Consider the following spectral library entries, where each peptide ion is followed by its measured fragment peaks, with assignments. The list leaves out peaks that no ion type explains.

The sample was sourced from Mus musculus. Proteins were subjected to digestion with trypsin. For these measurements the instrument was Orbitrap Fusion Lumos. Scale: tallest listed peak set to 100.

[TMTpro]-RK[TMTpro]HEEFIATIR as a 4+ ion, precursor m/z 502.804
110.072 100 immonium H
158.094 9 y1-17
175.120 56 y1
305.216 23 cleaved tag
430.259 10 b5(3+)
460.292 10 y4
831.484 12 y7-18
832.480 13 y7-18 13C
849.496 82 y7
1115.588 10 y9
Estimated confidence: 0.90

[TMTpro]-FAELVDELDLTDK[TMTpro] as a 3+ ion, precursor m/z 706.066
102.056 14 immonium E
120.082 12 immonium F
197.131 5 int. LT-18
201.124 6 int. LD-28
215.103 8 int. VD
215.141 8 int. LT
217.083 7 int. TD
229.120 5 int. LD
245.078 25 int. DE
305.215 17 cleaved tag
328.189 6 int. LVD
451.322 45 y1
452.285 10 b1
523.324 18 b2
566.350 35 y2
624.372 5 a3
652.365 100 b3
667.396 36 y3
737.455 9 a4
765.450 87 b4
780.479 8 y4
864.519 24 b5
895.511 10 y5
979.548 23 b6
1108.586 10 b7
Estimated confidence: 0.99